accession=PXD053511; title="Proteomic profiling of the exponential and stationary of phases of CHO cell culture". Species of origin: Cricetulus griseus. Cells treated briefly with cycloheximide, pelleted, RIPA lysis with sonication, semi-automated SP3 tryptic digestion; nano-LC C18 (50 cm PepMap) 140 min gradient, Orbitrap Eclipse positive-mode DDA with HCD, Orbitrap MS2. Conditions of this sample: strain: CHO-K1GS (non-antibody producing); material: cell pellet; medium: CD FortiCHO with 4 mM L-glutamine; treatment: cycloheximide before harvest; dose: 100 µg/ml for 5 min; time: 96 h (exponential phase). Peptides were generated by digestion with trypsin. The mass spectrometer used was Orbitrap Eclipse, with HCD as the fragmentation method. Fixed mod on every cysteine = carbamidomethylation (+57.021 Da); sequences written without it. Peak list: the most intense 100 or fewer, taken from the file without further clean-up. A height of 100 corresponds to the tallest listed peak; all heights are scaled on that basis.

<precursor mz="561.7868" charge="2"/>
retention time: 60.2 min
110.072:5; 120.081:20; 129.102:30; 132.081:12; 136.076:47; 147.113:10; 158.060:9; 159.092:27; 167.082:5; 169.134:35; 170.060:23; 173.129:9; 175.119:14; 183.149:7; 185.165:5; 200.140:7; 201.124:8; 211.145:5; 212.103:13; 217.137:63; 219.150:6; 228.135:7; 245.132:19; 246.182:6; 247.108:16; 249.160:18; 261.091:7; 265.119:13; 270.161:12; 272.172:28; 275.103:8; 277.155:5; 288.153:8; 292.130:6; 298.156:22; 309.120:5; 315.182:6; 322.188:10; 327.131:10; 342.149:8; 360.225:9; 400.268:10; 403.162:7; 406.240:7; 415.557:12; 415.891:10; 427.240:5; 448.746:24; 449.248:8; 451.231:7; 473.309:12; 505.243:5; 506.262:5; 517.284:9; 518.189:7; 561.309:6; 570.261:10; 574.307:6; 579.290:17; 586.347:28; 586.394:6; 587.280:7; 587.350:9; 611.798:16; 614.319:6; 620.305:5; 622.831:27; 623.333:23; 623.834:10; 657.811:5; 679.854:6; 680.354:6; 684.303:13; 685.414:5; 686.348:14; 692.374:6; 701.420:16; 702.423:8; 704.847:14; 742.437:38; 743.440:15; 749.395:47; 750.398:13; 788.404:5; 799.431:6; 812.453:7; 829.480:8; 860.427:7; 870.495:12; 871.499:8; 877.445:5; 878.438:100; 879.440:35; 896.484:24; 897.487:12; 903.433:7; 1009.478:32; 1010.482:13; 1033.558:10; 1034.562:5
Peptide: IMEGLQEFR - confident
Elemental formula: C49H79N13O15S
Mass error: +4.6 ppm
Explained intensity: 29%
Backbone bonds with an ion: 8 of 8
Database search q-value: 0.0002
Order not fixed by the main ion series: none
Peak identities:
| m/z | ion |
|---|---|
| 120.08 | imm F |
| 175.12 | y1 |
| 217.14 | a2 |
| 245.13 | b2 |
| 322.19 | y2 |
| 451.23 | y3 |
| 505.24 | y8^2 |
| 579.29 | y4 |
| 692.37 | y5 |
| 749.40 | y6 |
| 750.40 | y6+i |
| 860.43 | y7-H2O |
| 878.44 | y7 |
| 879.44 | y7+i |
| 1009.48 | y8 |
| 1010.48 | y8+i |
Looks chimeric with: WKPPM(+15.99)IDNPNYQGVWKPR, charge 4, m/z 561.29; its peaks: y2 272.17, b2 315.18, y3 400.27, y4 586.35, y5 685.41, y6 742.44, y7 870.50, y8 1033.56